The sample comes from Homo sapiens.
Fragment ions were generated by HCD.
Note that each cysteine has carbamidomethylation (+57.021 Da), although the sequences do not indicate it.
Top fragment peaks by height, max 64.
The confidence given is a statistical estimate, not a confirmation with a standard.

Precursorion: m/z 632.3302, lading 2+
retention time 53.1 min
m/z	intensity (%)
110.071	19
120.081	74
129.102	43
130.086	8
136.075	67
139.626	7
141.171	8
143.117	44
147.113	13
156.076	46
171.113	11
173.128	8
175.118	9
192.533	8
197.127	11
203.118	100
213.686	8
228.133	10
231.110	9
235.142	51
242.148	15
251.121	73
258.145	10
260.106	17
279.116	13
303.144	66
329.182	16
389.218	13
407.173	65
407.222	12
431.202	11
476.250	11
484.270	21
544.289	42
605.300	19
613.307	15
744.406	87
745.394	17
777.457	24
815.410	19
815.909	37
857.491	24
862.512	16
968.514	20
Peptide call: FMQLISLQFH
Estimated probability: 99%
Competing matches: none
PTMs: none; Monoisotopic mass: 1262.6482 Da; Precursor mass error: -1.8 ppm; Explained intensity: 53%; Species: Homo sapiens; Order taken from the database: F1-M2, I5-S6
Peaks accounted for:
mz,ion
744.406,y6
120.081,F immonium
251.121,a2
303.144,y2
407.173,b3
156.076,y1
544.289,y4
857.491,y7
484.270,y8-H2O++
968.514,y8-NH3
110.071,H immonium
260.106,int. MQ
329.182,int. SLQ
613.307,y5-H2O
242.148,int. QL
389.218,int. LQF
279.116,b2
476.250,int. SLQF
431.202,y3